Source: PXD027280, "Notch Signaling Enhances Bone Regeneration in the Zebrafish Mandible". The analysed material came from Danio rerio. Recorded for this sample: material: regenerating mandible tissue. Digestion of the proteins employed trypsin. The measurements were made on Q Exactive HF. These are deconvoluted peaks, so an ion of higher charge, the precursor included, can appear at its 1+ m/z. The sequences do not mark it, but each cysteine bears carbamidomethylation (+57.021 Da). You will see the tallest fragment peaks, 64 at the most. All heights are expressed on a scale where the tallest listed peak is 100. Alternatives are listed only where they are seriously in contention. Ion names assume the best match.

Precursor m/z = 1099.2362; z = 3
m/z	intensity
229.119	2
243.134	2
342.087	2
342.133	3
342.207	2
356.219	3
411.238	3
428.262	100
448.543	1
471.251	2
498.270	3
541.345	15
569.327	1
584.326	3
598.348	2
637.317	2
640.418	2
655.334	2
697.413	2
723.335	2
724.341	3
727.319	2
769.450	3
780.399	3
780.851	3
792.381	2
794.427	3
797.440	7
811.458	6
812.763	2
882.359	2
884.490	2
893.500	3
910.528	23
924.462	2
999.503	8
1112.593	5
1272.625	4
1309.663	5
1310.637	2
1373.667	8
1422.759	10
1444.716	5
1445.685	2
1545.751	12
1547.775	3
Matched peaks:
| m/z | ion |
|---|---|
| 428.262 | y4 |
| 910.528 | b8 |
| 541.345 | y5 |
| 1545.751 | y14 |
| 999.503 | y9 |
| 1373.667 | y12 |
| 811.458 | b7 |
| 1444.716 | y13 |
| 1112.593 | y10 |
| 1272.625 | y11 |
| 893.500 | b8-NH3 |
| 411.238 | y4-NH3 |
| 356.219 | internal LEL |
| 769.450 | y7 |
| 584.326 | b5 |
| 794.427 | b7-NH3 |
| 243.134 | internal EL |
| 229.119 | b2 |
| 640.418 | y6 |
| 342.207 | b3 |
| 697.413 | b6 |
| 655.334 | internal PDELSL |
| 884.490 | y8 |
| 471.251 | b4 |
Match: VELELLNVPDELSLSVTATCLDDEVIPGVR (0.99)
Mods: only the fixed ones
Molecular formula: C143H239N35O51S
Cleavages seen: 18 of 29
Organism: Danio rerio
Stretches of unproven order: V1-E2, P9-V16, P27-R30